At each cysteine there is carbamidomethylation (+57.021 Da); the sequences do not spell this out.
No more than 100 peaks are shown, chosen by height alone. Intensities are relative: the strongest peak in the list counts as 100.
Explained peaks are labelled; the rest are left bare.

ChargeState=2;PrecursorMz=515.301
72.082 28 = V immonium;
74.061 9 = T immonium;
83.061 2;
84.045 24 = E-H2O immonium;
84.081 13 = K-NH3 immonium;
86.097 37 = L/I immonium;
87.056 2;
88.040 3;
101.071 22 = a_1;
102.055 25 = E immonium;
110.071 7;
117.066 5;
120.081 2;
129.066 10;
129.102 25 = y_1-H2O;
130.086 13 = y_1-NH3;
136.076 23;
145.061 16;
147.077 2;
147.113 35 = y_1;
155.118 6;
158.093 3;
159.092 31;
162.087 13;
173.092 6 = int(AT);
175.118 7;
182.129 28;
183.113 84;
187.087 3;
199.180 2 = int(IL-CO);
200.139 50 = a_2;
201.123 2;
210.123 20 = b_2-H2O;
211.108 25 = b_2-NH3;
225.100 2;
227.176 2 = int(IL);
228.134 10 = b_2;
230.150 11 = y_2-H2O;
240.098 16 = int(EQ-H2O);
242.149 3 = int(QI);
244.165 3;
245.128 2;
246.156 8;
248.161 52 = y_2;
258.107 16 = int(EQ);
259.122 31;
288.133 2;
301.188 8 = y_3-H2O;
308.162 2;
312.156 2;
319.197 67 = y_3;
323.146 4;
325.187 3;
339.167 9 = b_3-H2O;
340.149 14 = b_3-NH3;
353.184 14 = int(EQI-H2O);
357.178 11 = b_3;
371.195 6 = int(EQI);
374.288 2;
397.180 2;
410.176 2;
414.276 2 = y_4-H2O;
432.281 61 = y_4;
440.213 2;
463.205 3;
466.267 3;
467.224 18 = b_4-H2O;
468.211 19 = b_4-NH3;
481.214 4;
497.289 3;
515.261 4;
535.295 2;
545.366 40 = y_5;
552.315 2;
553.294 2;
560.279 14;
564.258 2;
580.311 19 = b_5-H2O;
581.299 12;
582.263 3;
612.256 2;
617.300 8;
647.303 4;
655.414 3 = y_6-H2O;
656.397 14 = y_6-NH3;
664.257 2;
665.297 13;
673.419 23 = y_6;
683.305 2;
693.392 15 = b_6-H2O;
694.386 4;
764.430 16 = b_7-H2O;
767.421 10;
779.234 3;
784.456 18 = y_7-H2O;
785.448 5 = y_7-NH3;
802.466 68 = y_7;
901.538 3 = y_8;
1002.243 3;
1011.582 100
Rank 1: QVEQILATK
Reliability: firm, 99%
Chemical formula: C45H80N12O15; Intensity explained: 63%; Bonds covered: 8 of 8; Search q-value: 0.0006; Observed mass: 1028.587 Da; Order not shown by the fragments: none

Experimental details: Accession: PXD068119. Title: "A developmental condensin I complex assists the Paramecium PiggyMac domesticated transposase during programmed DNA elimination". Sample from Paramecium tetraurelia. Digested with trypsin. Measurements were performed with timsTOF Pro 2 as the instrument.